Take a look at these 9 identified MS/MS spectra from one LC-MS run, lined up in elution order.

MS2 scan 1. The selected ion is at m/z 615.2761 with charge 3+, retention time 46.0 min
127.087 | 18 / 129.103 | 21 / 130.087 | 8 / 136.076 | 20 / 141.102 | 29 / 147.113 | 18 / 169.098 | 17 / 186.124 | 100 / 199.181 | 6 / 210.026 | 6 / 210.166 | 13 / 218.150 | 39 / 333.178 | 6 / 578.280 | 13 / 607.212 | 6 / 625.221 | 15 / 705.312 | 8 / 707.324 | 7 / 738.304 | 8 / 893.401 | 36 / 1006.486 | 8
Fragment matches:
y1 +K	147.113
y2 +A	218.150
y3 +D	333.178
y6 +SSA	578.280
y7 +E	707.324
y8 +W	893.401
y9 +I	1006.486
y1-H2O	129.103
y1-NH3	130.087
a2	186.124
Potential peptides: {"NVEDDQHIWESSADAK": "high, 90%"}
Cleavages seen: 7 of 15; From protein: Heat shock protein 90, putative (BN1205_104350, B9QJS4); Position in protein: 222-237

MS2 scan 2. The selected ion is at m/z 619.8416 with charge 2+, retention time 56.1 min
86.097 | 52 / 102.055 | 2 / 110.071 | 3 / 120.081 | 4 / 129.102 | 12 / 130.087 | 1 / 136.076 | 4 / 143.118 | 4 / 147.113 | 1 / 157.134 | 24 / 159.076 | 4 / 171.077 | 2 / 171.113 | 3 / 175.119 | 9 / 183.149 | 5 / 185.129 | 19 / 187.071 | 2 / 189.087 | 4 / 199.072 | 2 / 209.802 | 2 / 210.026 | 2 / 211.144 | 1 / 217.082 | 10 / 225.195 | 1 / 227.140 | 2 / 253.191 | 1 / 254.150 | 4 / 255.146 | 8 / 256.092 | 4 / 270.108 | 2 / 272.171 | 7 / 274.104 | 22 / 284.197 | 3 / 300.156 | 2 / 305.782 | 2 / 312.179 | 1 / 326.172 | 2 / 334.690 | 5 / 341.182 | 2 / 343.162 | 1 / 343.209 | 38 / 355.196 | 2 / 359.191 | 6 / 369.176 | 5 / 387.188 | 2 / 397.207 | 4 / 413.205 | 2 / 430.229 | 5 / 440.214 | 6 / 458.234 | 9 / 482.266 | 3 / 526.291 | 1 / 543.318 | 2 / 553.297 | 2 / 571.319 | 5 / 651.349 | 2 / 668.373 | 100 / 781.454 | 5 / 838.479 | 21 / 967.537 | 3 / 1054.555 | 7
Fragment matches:
y1 +R	175.119
y2 +P	272.171
y3 +A	343.209
y4 +D	458.234
y6²⁺ +PI	334.690
y8 +GL	838.479
y9 +E	967.537
y10 +S	1054.555
b2 +LA	185.129
b6	571.319
b7 +P	668.373
b8 +I	781.454
y2-NH3	255.146
y6-NH3	651.349
y6-NH3²⁺	326.172
b3-H2O	254.150
b5-H2O	440.214
b6-H2O	553.297
a2	157.134
a6	543.318
internal-GL-CO	143.118
internal-AS	159.076
internal-GL	171.113
internal-LP-CO	183.149
internal-EG	187.071
internal-SE-CO	189.087
internal-SE-H2O	199.072
internal-LP	211.144
internal-SE	217.082
internal-SEG-H2O	256.092
internal-SEG	274.104
internal-EGL	300.156
internal-SEGL	387.188
internal-EGLP	397.207
L/I immonium	86.097
E immonium	102.055
Potential peptides: {"LASEGLPIDAPR": "very high, 99%"}
Cleavages seen: 9 of 11; From protein: Acetyl-coA carboxylase (BN1205_071180, V4YZX5); Position in protein: 3182-3193

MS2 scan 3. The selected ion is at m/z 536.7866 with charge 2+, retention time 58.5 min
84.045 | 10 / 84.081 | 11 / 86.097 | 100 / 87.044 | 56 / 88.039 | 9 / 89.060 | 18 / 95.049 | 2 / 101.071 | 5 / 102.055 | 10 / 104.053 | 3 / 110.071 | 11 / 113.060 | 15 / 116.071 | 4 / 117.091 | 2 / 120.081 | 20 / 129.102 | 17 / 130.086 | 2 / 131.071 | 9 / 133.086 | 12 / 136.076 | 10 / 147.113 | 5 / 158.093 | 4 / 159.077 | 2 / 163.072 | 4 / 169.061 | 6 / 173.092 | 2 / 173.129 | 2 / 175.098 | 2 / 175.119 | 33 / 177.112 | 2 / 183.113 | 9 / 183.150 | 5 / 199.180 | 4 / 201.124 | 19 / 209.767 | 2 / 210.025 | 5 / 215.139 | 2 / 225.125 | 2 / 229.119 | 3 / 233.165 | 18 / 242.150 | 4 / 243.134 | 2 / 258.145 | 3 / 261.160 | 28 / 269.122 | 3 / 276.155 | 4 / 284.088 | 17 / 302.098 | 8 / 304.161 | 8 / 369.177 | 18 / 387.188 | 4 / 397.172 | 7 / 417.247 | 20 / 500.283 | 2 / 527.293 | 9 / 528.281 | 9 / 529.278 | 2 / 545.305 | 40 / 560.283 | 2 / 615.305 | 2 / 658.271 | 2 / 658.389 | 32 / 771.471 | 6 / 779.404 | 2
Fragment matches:
y1 +R	175.119
y2 +E	304.161
y3 +L	417.247
y4 +Q	545.305
y5 +L	658.389
y6 +L	771.471
b3 +EGD	302.098
y1-NH3	158.093
y4-H2O	527.293
b2-H2O	169.061
b3-H2O	284.088
b4-H2O	397.172
a1	102.055
a2	159.077
internal-DL-CO	201.124
internal-LE-CO	215.139
internal-LE-H2O	225.125
internal-DL	229.119
internal-LQ	242.150
internal-LE	243.134
E-H2O immonium	84.045
L/I immonium	86.097
D immonium	88.039
Q immonium	101.071
Potential peptides: {"EGDLLQLER": "very high, 99%"}
Cleavages seen: 6 of 8

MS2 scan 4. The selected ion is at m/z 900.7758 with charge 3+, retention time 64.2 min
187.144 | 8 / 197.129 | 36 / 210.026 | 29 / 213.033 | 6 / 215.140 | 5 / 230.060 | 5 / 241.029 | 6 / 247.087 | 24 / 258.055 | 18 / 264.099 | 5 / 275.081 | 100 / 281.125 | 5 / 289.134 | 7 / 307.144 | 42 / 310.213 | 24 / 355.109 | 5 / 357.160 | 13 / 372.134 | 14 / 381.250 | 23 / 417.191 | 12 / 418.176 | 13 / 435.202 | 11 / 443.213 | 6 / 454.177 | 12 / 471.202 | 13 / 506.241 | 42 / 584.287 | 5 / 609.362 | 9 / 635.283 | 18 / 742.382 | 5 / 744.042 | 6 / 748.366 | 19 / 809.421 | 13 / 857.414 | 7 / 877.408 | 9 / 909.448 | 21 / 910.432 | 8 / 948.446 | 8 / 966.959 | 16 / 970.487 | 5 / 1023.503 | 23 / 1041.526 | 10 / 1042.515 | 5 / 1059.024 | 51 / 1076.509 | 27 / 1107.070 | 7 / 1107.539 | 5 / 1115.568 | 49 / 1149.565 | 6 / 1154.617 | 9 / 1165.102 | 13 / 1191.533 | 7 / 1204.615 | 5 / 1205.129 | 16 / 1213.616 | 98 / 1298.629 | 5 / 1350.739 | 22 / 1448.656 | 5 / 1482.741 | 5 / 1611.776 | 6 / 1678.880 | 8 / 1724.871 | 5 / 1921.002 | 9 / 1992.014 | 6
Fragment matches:
y2 +C(+57.02)K	307.144
y3 +Q	435.202
y4 +A	506.241
y5 +E	635.283
y6 +L	748.366
y7 +E	877.408
y8 +A	948.446
y9 +Q	1076.509
y10 +D	1191.533
y12 +KE	1448.656
y15²⁺ +NVR	909.448
y16²⁺ +D	966.959
y17²⁺ +I	1023.503
y18²⁺ +A	1059.024
y19²⁺ +L	1115.568
y20²⁺ +V	1165.102
y21²⁺ +P	1213.616
y21³⁺	809.421
b2 +NC(+57.02)	275.081
b3 +P	372.134
b4 +V	471.202
b5 +L	584.287
y2-H2O	289.134
y3-H2O	417.191
y3-NH3	418.176
y21-H2O²⁺	1204.615
b2-NH3	258.055
b3-NH3	355.109
b4-NH3	454.177
a2	247.087
internal-PV	197.129
internal-PVL	310.213
internal-C(+57.02)PV	357.160
internal-PVLA	381.250
internal-AELE	443.213
internal-PVLAID	609.362
Potential peptides: {"NC(+57.02)PVLAIDNVRKEDQAELEAQC(+57.02)K": "very high, 99%"}
Cleavages seen: 17 of 22; From protein: 60S ribosomal protein L7a (BN1205_073140, B9PKF7); Position in protein: 205-227

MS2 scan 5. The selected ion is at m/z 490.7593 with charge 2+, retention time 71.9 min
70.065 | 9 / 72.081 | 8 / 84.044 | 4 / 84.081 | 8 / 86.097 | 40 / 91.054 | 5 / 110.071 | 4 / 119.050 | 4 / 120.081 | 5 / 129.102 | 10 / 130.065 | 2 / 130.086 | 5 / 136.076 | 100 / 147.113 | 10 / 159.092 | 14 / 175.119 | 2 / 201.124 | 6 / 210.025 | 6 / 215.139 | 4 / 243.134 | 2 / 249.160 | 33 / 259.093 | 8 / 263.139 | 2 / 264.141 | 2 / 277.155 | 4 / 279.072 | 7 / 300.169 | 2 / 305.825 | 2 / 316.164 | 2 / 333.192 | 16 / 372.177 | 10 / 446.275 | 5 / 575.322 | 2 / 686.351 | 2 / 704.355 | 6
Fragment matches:
y1 +K	147.113
y2 +W	333.192
y3 +L	446.275
y4 +E	575.322
y5 +E	704.355
b2 +YL	277.155
y1-H2O	129.102
y1-NH3	130.086
y2-NH3	316.164
y5-H2O	686.351
a2	249.160
internal-LE-CO	215.139
internal-LE	243.134
internal-EE	259.093
internal-LW	300.169
internal-LEE	372.177
E-H2O immonium	84.044
K-NH3 immonium	84.081
L/I immonium	86.097
Y immonium	136.076
W immonium	159.092
Potential peptides: {"YLEELWK": "very high, 99%"}
Cleavages seen: 5 of 6; From protein: Ribosomal protein L15 (BN1205_069230, B9PN66); Position in protein: 6-12

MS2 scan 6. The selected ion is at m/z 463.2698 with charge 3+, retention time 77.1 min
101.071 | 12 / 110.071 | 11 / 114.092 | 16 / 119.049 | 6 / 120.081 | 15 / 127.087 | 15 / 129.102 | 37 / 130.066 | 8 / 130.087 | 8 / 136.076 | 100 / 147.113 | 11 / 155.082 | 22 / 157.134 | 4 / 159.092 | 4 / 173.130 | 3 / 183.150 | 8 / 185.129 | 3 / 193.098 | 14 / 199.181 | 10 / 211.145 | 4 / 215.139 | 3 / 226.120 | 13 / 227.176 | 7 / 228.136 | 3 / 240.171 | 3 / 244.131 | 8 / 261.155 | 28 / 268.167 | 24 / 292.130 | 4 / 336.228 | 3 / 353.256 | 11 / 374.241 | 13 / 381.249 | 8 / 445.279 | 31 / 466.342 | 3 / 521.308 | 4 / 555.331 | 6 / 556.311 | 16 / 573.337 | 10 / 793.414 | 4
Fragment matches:
y1 +K	147.113
y2 +N	261.155
y3 +L	374.241
y4 +A	445.279
y5 +Q	573.337
b2 +GP	155.082
b3 +L	268.167
b4 +L	381.249
y1-H2O	129.102
y1-NH3	130.087
y2-NH3	244.131
y5-NH3	556.311
a2	127.087
a3	240.171
a4	353.256
internal-AL-CO	157.134
internal-PL-CO	183.150
internal-AL	185.129
internal-LL-CO	199.181
internal-PL	211.145
internal-LT	215.139
internal-LL	227.176
internal-LN	228.136
internal-YQ	292.130
Q immonium	101.071
Y immonium	136.076
Potential peptides: {"GPLLLTGYQALNK": "very high, 99%"}
Cleavages seen: 8 of 12

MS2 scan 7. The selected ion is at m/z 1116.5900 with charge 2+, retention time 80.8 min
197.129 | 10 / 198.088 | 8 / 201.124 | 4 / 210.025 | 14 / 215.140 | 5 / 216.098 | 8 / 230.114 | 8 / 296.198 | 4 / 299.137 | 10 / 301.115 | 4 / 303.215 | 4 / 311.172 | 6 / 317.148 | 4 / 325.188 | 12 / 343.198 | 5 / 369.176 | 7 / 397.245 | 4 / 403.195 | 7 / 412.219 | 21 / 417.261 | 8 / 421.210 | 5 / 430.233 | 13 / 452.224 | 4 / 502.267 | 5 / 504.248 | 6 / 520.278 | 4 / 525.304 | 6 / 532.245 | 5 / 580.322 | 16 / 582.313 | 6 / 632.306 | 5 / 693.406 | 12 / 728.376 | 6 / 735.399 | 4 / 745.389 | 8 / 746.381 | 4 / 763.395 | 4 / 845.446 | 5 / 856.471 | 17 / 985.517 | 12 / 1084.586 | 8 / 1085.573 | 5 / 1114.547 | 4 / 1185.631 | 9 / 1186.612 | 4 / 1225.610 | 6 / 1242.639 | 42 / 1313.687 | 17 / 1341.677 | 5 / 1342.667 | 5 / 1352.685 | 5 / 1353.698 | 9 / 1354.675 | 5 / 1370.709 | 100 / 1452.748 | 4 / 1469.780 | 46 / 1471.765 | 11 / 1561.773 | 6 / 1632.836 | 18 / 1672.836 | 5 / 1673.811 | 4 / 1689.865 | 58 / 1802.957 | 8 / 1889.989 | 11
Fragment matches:
y2 +RK	303.215
y3 +N	417.261
y4 +Y	580.322
y5 +L	693.406
y6 +Y	856.471
y7 +E	985.517
y8 +V	1084.586
y9 +T	1185.631
y10 +G	1242.639
y11 +A	1313.687
y12 +G	1370.709
y13 +V	1469.780
y13²⁺	735.399
y14 +Y	1632.836
y15 +G	1689.865
y15²⁺	845.446
y16 +L	1802.957
y17 +S	1889.989
b2 +LT	215.140
b3 +Q	343.198
b4 +S	430.233
b7 +LGY	763.395
y10-NH3	1225.610
y12-H2O	1352.685
y12-NH3	1353.698
y13-NH3	1452.748
y15-NH3	1672.836
b2-H2O	197.129
b3-H2O	325.188
b4-H2O	412.219
b5-H2O	525.304
b7-H2O	745.389
b7-NH3	746.381
internal-QS-H2O	198.088
internal-SL	201.124
internal-QS	216.098
internal-TQ	230.114
internal-TQS-H2O	299.137
internal-TQS	317.148
internal-SLGY	421.210
Potential peptides: {"LTQSLGYVGAGTVEYLYNRK": "very high, 99%"}
Cleavages seen: 17 of 19

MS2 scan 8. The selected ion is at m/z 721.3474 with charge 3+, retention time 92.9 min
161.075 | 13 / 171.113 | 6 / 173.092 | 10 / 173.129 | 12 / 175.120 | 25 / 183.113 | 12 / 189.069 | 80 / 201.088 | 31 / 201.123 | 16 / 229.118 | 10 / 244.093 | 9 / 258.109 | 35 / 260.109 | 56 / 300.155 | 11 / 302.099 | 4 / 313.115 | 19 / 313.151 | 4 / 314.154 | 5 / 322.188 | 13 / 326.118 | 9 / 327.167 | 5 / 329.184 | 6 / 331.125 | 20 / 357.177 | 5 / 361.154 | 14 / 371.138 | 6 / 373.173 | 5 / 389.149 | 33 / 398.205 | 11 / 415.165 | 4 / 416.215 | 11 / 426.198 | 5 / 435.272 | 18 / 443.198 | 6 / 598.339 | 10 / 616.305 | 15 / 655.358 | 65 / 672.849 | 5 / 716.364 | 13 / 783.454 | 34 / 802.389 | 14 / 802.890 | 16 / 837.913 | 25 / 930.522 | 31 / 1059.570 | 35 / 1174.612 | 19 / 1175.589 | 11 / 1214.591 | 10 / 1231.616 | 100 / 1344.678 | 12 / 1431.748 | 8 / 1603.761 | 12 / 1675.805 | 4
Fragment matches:
y1 +R	175.120
y2 +F	322.188
y3 +I	435.272
y4 +Y	598.339
y5 +G	655.358
y6 +K	783.454
y7 +F	930.522
y8 +E	1059.570
y9 +D	1174.612
y10 +G	1231.616
y10²⁺	616.305
y11 +I	1344.678
y11²⁺	672.849
y12 +S	1431.748
y12²⁺	716.364
y14 +GD	1603.761
y14²⁺	802.389
y15²⁺ +A	837.913
b2 +MG	189.069
b3 +A	260.109
b4 +E	389.149
y10-NH3	1214.591
b4-H2O	371.138
a2	161.075
a4	361.154
internal-VA	171.113
internal-AE-CO	173.092
internal-SI-CO	173.129
internal-SI-H2O	183.113
internal-AE	201.088
internal-SI	201.123
internal-EV	229.118
internal-AGD	244.093
internal-GAE	258.109
internal-AEV	300.155
internal-GDE	302.099
internal-AGDS	331.125
internal-GAEV	357.177
internal-GDSI	373.173
y14²⁺ iso1	802.890
Potential peptides: {"MGAEVAGDSIGDEFKGYIFR": "very high, 99%"}
Cleavages seen: 17 of 19; From protein: 40S ribosomal protein S6 (BN1205_008650, B9PVR5); Position in protein: 32-51

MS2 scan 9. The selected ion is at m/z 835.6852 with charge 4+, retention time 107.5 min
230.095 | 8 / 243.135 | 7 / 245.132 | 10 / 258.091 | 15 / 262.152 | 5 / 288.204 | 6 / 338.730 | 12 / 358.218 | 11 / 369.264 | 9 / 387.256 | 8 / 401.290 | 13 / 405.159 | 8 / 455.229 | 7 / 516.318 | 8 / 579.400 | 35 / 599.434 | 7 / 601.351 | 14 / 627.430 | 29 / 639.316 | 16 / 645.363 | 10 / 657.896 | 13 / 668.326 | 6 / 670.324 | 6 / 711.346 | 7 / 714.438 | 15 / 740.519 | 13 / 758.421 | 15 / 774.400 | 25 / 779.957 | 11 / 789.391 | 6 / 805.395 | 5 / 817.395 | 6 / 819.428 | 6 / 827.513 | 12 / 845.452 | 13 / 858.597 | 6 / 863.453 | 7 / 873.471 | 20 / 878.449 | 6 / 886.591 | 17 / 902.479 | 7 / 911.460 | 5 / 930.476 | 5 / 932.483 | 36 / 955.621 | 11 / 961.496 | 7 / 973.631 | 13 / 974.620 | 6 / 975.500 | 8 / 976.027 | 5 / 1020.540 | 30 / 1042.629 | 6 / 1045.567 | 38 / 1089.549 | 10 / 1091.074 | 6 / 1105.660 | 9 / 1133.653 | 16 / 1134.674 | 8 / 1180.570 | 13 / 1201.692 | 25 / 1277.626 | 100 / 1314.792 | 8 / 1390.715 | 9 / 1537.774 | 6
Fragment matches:
y2 +IR	288.204
y3 +L	401.290
y4 +D	516.318
y5 +E	645.363
y6 +E	774.400
y7 +V	873.471
y8 +F	1020.540
y9 +C(+57.02)	1180.570
y10 +P	1277.626
y10²⁺	639.316
y11 +L	1390.715
y12 +F	1537.774
b3 +LVR	369.264
b5 +PL	579.400
b6²⁺ +P	338.730
b7²⁺ +P	387.256
b8 +L	886.591
b9 +S	973.631
b10 +C(+57.02)	1133.653
b9-H2O	955.621
a8	858.597
a10	1105.660
internal-C(+57.02)P-CO	230.095
internal-C(+57.02)P	258.091
internal-PC(+57.02)F	405.159
internal-PSAAQ	455.229
Potential peptides: {"LVRPLPPLSC(+57.02)PSAAQSQFLPC(+57.02)FVEEDLIR": "very high, 99%"}
Cleavages seen: 18 of 28; From protein: Acetyl-coA carboxylase (BN1205_071180, V4YZX5); Position in protein: 2204-2232

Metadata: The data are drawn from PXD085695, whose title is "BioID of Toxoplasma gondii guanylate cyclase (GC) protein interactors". Species: Toxoplasma gondii RH. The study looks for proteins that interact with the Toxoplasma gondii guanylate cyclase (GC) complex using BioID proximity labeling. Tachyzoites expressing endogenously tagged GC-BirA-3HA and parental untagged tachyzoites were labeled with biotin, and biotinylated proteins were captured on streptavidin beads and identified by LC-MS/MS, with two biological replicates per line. Conditions of this sample: strain: RH; material: tachyzoites (purified from human foreskin fibroblasts); treatment: biotin 160 µM; time: 18 h; medium: D10 medium on human foreskin fibroblasts; extract: streptavidin pull-down of biotinylated proteins, on-bead trypsin digest. Proteins were proteolysed with trypsin. Instrument for these spectra: Q Exactive.